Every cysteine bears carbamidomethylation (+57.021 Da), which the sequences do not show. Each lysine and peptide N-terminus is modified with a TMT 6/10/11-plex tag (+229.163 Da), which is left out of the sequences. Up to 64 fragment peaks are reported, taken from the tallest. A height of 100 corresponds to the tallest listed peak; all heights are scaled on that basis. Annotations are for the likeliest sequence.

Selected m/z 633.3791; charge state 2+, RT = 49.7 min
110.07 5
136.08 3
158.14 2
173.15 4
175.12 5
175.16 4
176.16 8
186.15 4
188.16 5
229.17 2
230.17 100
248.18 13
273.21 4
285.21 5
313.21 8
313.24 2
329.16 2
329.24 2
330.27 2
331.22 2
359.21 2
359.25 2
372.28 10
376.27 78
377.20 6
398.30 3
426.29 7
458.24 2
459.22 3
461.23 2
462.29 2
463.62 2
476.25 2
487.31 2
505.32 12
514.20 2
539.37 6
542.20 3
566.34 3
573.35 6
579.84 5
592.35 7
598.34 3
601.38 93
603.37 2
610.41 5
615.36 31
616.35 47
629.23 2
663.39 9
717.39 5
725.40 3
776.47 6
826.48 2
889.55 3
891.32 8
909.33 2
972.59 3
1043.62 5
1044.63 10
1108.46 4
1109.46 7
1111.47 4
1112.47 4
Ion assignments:
whole tag: 230.17
y1-17: 359.25
y1: 376.27
b1: 377.20
b2-64: 426.29
a2: 462.29
y2-18: 487.31
y2: 505.32
b3-64: 539.37
y3: 592.35
p-64(2+): 601.38
b3: 603.37
b4-64: 610.41
y4: 663.39
y5: 776.47
b6-64: 826.48
y6: 889.55
Proposed peptide: M[Oxidation]ILASEK - almost certain, 99%
Mods: oxidation on M1
Formula: C50[13C]8H102N10[15N]2O16S
Theoretical neutral mass: 1264.7467 Da
Mass error: -2.4 ppm
Bonds covered: 6 of 6
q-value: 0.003
Residues the ladder does not order: none

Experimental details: Sample from Mus musculus. Experimental condition: material: CD4+ T cell blasts; extract: streptavidin affinity purification; mixed: p110δ-AviTag vs control pull-down, unstimulated vs TCR-stimulated. The enzyme used for digestion was trypsin. Spectra from Q Exactive Plus, fragmentation method HCD.